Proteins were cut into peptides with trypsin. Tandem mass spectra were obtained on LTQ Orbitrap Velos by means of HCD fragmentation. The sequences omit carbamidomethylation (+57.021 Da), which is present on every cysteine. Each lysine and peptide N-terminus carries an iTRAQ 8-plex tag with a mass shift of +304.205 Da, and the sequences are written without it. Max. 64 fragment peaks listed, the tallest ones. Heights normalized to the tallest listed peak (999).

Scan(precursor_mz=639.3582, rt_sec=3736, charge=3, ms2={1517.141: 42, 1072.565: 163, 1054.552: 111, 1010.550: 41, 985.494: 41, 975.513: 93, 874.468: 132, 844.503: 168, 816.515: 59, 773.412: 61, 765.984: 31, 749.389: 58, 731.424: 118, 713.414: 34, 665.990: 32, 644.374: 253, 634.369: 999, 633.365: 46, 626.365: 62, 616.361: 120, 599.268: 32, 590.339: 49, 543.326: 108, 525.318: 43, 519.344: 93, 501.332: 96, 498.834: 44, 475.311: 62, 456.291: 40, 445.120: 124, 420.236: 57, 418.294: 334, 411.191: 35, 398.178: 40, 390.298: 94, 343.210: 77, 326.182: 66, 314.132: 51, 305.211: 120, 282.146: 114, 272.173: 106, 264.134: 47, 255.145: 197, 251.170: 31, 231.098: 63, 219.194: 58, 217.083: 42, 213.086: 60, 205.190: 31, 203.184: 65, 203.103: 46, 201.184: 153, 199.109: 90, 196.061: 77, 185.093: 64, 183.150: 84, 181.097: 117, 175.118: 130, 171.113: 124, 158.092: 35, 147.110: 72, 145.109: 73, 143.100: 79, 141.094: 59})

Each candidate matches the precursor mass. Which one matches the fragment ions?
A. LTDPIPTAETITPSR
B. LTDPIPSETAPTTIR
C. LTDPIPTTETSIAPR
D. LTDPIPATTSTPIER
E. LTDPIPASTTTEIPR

C = LTDPIPTTETSIAPR.

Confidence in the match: very high, 99%
Fragment assignments: 158.092 -> y1-NH3, 171.113 -> internal PT-CO, 175.118 -> y1, 181.097 -> internal PT-H2O, 185.093 -> internal DP-CO, 199.109 -> internal PT, 203.103 -> internal TT, 213.086 -> internal DP, 217.083 -> internal TD, 231.098 -> internal TE, 255.145 -> y2-NH3, 272.173 -> y2, 305.211 -> cleaved tag, 314.132 -> internal TDP, 326.182 -> y3-NH3, 343.210 -> y3, 390.298 -> a1, 418.294 -> b1, 456.291 -> y4, 501.332 -> b2-H2O, 519.344 -> b2, 525.318 -> y5-H2O, 543.326 -> y5, 616.361 -> b3-H2O, 626.365 -> y6-H2O, 633.365 -> precursor-H2O+++, 634.369 -> b3, 644.374 -> y6, 713.414 -> b4-H2O, 731.424 -> b4, 773.412 -> y7, 816.515 -> a5, 844.503 -> b5, 874.468 -> y8, 975.513 -> y9, 1054.552 -> y10-H2O, 1072.565 -> y10